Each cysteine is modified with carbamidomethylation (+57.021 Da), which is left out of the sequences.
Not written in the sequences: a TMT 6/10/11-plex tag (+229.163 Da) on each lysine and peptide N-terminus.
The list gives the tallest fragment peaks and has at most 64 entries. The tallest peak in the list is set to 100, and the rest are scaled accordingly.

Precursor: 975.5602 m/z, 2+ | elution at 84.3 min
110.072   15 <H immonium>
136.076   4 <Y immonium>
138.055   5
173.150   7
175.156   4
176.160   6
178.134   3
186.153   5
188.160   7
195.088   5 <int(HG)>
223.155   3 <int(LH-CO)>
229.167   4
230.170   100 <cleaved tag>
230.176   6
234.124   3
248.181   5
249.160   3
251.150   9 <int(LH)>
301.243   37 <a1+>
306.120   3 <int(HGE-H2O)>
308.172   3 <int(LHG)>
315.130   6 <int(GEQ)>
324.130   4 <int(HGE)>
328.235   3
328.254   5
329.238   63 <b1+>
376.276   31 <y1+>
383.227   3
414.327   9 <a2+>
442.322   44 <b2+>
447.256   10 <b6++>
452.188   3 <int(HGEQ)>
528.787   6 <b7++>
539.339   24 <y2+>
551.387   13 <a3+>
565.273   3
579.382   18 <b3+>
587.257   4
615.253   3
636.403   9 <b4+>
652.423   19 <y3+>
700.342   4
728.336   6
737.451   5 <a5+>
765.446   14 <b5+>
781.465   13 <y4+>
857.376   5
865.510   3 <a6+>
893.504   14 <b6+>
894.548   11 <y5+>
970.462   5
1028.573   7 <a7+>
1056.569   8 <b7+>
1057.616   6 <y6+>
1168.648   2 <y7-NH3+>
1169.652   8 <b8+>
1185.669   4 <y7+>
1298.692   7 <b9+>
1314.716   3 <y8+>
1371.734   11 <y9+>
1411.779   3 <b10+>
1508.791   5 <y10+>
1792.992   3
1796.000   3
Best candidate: VLHGEQYLELYK (0.99)
PTMs: only the fixed ones
Theoretical neutral mass: 1949.1028 Da
Bond coverage: 11 of 11
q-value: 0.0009
Protein match: Peroxisomal multifunctional enzyme type 2 (HSD17B4, P51659)
Species: Homo sapiens
Measured neutral mass: 1949.106 Da

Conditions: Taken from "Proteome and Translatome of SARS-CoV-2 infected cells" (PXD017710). Material from Homo sapiens was analysed. Recorded for this sample: run type: fraction series; material: cells; fraction: 5. Protease: trypsin. Acquisition: HCD on Q Exactive HF.